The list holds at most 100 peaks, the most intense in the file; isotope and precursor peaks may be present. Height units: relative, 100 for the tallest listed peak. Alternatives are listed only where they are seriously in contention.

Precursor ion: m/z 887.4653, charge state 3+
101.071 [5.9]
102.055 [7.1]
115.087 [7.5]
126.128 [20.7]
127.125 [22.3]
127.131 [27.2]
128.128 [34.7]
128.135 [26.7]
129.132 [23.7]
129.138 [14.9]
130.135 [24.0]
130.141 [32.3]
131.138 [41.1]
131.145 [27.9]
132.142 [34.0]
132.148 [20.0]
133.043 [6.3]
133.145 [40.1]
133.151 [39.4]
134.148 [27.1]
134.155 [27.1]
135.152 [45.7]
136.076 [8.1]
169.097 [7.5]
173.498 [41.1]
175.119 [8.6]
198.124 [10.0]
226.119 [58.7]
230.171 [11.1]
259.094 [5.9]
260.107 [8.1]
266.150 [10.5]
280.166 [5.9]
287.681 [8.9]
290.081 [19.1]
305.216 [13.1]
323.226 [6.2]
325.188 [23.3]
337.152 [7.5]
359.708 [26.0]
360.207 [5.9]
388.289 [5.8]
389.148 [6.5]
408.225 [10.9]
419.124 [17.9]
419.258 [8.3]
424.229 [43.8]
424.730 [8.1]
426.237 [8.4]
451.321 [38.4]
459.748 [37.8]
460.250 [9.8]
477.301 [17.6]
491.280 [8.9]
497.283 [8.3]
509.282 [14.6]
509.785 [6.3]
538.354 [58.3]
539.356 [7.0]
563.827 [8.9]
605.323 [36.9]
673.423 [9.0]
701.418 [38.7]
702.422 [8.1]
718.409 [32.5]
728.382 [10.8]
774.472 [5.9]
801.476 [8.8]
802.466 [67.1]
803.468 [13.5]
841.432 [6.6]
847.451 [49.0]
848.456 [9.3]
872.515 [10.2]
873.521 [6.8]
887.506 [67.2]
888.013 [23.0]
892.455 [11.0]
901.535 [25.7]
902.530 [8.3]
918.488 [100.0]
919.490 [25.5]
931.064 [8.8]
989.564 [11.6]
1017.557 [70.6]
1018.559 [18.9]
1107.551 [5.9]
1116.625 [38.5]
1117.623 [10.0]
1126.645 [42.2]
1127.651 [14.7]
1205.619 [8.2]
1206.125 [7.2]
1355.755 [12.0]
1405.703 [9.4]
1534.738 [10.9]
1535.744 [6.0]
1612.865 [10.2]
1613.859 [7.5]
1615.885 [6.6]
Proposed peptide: (+304.21)-GENLEAVVC(+57.02)EEPQVTYSK(+304.21), 0.99
Monoisotopic mass: 2659.3660 Da | Bond coverage: 14 of 17 | From protein: CD99 antigen-like protein 2 (Cd99l2, Q8BIF0) | Residues: 204-221 | Species: Mus musculus | Precursor neutral mass: 2659.374 Da | Residues the ladder does not order: G1-E2, C9-E10, P12-Q13
Assignments: {"918.488": "b6", "1017.557": "b7", "802.466": "y4", "226.119": "internal-PQ", "538.354": "y2", "847.451": "b5", "135.152": "tag reporter", "1126.645": "y7", "131.138": "tag reporter", "133.145": "tag reporter", "133.151": "tag reporter", "701.418": "y3", "1116.625": "b8", "451.321": "y1", "605.323": "b3", "128.128": "tag reporter", "132.142": "tag reporter", "718.409": "b4", "130.141": "tag reporter", "131.145": "tag reporter", "127.131": "tag reporter", "134.148": "tag reporter", "134.155": "tag reporter", "128.135": "tag reporter", "901.535": "y5", "919.490": "b6 iso1", "130.135": "tag reporter", "129.132": "tag reporter", "325.188": "internal-PQV", "127.125": "tag reporter", "126.128": "tag reporter", "132.148": "tag reporter", "290.081": "internal-C(+57.02)E", "1018.559": "b7 iso1", "419.124": "internal-C(+57.02)EE", "129.138": "tag reporter", "1127.651": "y7 iso1", "803.468": "y4 iso1", "305.216": "whole tag", "989.564": "a7", "1534.738": "b11", "1117.623": "b8 iso1", "198.124": "internal-PQ-28", "1405.703": "b10", "848.456": "b5 iso1", "563.827": "y7(2+)", "491.280": "b2", "426.237": "internal-PQVT", "260.107": "internal-VC(+57.02)", "702.422": "y3 iso1", "136.076": "Y immonium", "102.055": "E immonium", "539.356": "y2 iso1", "389.148": "internal-VC(+57.02)E", "133.043": "C(cam) immonium", "1535.744": "b11 iso1", "259.094": "internal-EE", "101.071": "Q immonium"}

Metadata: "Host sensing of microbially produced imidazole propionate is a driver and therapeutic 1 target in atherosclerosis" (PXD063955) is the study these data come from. Organism of origin: Mus musculus. The digesting enzyme was trypsin. Instrument and fragmentation method: Orbitrap Fusion, HCD.